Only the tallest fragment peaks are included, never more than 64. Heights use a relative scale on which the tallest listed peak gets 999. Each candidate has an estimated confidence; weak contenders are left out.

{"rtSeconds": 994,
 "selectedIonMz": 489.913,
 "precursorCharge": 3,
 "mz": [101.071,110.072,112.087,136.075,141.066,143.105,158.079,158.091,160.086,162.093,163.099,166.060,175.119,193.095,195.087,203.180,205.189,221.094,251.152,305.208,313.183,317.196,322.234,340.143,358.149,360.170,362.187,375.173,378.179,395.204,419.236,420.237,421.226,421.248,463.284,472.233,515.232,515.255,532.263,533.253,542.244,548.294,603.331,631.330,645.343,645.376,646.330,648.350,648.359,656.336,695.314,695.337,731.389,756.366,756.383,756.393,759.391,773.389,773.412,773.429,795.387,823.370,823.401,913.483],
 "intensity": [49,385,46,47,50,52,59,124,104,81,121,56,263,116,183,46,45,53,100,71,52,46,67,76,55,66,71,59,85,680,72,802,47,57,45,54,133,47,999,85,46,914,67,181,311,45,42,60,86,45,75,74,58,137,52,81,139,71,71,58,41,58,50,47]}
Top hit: [+304.2054]-DAGM[+15.9949]QLHGYR
Conf.: near certain, 99%
Chemical formula: C55[13C]7H98N19[15N]O19S | Intensity explained: 67% | Cleavages seen: 7 of 9 | Protein match: Aspartate aminotransferase (GOT2, A0ABI7W0V2) | Measured neutral mass: 1466.717 Da | Residues whose order the peaks leave open: A2-G3, G8-Y9
Assignments:
532.263 y4
548.294 b3
420.237 b1
395.204 y3
110.072 immonium H
645.343 y5
175.119 y1
195.087 int. HG
759.391 b5-CH4SO
515.232 y4-NH3
158.091 y1-NH3
251.152 int. LH
378.179 y3-NH3
695.337 b4
773.412 y6
358.149 int. HGY
221.094 int. GY
756.383 y6-NH3
823.401 b5
101.071 immonium Q
136.075 immonium Y
112.087 immonium R-NH3
463.284 a2

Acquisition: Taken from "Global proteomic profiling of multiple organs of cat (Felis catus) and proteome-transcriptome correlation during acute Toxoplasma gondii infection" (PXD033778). Species sampled: Felis catus. Cats were orally infected with Toxoplasma gondii PRU cysts or given PBS, and six organs were harvested on day 7 post-infection. iTRAQ 8-plex proteomics compared infected and control cats in each organ. Sample conditions: time: 7 days post-infection. Protease: trypsin. Measured on TripleTOF 5600.